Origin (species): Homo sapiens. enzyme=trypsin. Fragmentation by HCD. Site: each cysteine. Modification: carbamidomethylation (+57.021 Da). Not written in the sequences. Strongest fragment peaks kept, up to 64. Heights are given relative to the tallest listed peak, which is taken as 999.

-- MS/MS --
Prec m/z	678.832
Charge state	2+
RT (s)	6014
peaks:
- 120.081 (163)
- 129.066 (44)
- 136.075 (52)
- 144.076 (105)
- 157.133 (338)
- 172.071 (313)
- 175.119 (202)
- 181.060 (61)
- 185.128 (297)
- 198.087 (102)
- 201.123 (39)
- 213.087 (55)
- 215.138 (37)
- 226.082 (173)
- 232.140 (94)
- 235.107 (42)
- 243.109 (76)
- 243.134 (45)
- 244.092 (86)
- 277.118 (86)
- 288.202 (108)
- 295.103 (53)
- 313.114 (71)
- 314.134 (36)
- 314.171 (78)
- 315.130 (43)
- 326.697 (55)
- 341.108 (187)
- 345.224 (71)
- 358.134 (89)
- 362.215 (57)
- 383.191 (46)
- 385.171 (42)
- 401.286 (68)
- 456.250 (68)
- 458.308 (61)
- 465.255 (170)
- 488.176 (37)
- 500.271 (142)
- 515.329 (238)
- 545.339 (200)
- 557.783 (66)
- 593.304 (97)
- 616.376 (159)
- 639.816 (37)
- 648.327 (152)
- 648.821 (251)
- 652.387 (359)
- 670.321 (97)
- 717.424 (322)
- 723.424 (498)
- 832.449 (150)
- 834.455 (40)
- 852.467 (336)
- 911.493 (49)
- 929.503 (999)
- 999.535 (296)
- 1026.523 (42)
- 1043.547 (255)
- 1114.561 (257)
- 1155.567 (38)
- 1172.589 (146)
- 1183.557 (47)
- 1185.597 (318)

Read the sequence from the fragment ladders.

The precursor is at m/z 678.832, its charge is 2+, and its neutral mass is 1355.649 Da.

y ions, from the C-terminus, starting at water plus a proton (19.018):
y1 175.119: +156.101 = R
y2 288.202: +113.083 = L/I
y3 401.286: +113.084 = L/I
y4 515.329: +114.043 = N
y5 652.387: +137.058 = H
y6 723.424: +71.037 = A
y7 852.467: +129.043 = E
y8 999.535: +147.068 = F
y9 1114.561: +115.026 = D
y10 1185.597: +71.036 = A
Gap between the last y ion and the whole peptide (MH+): 171.06 = a gap that fits G + N (order open)

b ladder, starting at 1.007 for a proton, read from the N-terminus:
b 172.071: +171.064 = a gap that fits G + N (order open)
b 243.109: +71.038 = A
b 358.134: +115.025 = D

Together the steps give [171.064 Da]ADFEAHNLLR, with each open stretch written as its mass. Mass does not tell L from I, so L stands for either.

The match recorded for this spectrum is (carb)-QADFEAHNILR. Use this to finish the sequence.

The gap of 171.064 is (carb)-Q, calculated 171.064.
Its calculated mass is 1355.658 Da, and the precursor gives 1355.649.

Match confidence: near certain, 99%
What each peak is:
ion	m/z
y1	175.12
y2	288.20
y3	401.29
y4	515.33
y5	652.39
y5(2+)	326.70
y6	723.42
y6(2+)	362.22
y7	852.47
y8	999.54
y8(2+)	500.27
y9	1114.56
y9(2+)	557.78
y10	1185.60
y10(2+)	593.30
b1	172.07
b2	243.11
b3	358.13
y7-H2O	834.46
b2-NH3	226.08
b3-NH3	341.11
b4-NH3	488.18
a1	144.08
precursor-NH3(2+)	670.32
int(FE)	277.12
imm F	120.08